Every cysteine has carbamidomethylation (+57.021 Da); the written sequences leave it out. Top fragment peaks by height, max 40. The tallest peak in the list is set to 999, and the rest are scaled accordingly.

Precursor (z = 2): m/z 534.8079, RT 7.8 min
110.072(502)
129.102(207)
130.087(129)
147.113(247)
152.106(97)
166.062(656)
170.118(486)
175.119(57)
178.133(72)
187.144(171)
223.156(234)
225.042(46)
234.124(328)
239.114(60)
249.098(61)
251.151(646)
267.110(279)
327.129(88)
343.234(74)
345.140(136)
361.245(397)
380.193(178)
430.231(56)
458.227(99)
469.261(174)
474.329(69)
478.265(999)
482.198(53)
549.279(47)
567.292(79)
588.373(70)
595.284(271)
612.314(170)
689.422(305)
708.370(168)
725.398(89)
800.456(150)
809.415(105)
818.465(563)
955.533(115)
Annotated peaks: 147.113 [y1 +K] | 361.245 [y2 +K[+86.0368]] | 474.329 [y3 +L] | 588.373 [y4 +N] | 689.422 [y5 +T] | 818.465 [y6 +E] | 478.265 [y7++ +H] | 251.151 [b2 +IH] | 380.193 [b3 +E] | 595.284 [b5 +TN] | 708.370 [b6 +L] | 129.102 [y1-H2O] | 130.087 [y1-NH3] | 343.234 [y2-H2O] | 800.456 [y6-H2O] | 469.261 [y7-H2O++] | 223.156 [a2] | 567.292 [a5] | 239.114 [internal-HE-CO] | 249.098 [internal-HE-H2O] | 267.110 [internal-HE] | 327.129 [internal-ETN-H2O] | 345.140 [internal-ETN] | 458.227 [internal-ETNL] | 482.198 [internal-HETN] | 110.072 [immonium H]
Suggested sequence: IHETNLK[+86.0368]K
Conf.: 90%
Competing matches: none found
PTMs: hydroxyisobutyrylation on K7; Calculated mass: 1067.5975 Da; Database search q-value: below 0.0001; Protein's organism: Mus musculus; Precursor neutral mass: 1067.601 Da; Order taken from the database: none

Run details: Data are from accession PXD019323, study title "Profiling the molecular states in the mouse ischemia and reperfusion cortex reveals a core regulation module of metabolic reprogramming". Derived from Mus musculus. Protease for the digest: trypsin. Fragmentation by HCD; spectra measured on Q Exactive Plus.